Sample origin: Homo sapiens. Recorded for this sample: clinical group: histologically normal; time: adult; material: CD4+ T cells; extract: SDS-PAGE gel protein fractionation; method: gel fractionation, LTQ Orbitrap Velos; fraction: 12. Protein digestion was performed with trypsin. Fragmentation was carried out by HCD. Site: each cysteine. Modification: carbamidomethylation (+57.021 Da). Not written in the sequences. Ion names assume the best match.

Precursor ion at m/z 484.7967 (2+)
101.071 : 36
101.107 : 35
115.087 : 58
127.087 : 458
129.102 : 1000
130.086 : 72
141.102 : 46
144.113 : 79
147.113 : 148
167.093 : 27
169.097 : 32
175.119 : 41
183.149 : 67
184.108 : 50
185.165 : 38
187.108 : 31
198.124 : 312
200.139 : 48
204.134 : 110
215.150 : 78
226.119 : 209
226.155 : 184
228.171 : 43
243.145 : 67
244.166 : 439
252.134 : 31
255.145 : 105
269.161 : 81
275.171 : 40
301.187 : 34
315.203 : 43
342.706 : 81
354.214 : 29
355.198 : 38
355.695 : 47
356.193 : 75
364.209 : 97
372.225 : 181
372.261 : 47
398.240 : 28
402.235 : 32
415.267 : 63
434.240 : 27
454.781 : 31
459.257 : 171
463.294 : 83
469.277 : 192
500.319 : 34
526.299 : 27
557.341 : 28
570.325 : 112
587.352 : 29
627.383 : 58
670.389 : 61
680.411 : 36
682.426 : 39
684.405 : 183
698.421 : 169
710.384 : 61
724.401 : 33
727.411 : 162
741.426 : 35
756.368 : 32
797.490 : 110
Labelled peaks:
- imm(Q), 101.071
- imm(K), 101.107
- y1-18, 129.102
- y1-17, 130.086
- a1, 144.113
- y1, 147.113
- y2-18, 226.155
- y2, 244.166
- b6-18(2+), 354.214
- y3-17, 355.198
- y3, 372.225
- y4, 469.277
- b4, 500.319
- y5, 570.325
- y6-18, 680.411
- y6, 698.421
- y7, 797.490
Peptide call: (carb)-KVKTPQPK (confidence 99%)
Modified residues: carbamylation on the N-terminus
Calculated mass: 967.5815 Da
Precursor mass error: -2.7 ppm
Explained intensity: 45%
Source protein: Histone H1.3 (H1-3, P16402)
Residues: 177-184
Taxon: Homo sapiens
Precursor neutral mass: 967.579 Da